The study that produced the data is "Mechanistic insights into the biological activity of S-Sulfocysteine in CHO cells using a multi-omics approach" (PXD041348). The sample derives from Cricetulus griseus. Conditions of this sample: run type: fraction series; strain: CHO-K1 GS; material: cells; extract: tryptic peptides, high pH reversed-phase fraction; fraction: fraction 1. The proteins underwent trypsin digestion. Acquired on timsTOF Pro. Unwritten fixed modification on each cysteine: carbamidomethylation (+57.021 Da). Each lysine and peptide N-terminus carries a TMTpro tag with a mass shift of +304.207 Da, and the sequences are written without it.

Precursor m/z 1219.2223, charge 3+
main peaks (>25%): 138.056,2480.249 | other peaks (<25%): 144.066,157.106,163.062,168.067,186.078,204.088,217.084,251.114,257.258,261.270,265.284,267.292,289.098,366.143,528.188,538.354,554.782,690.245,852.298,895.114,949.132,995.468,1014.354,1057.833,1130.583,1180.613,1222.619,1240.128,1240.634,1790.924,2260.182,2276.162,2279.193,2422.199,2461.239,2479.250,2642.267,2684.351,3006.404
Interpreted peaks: no assignments
Call: unidentified
Measured neutral mass: 3654.645 Da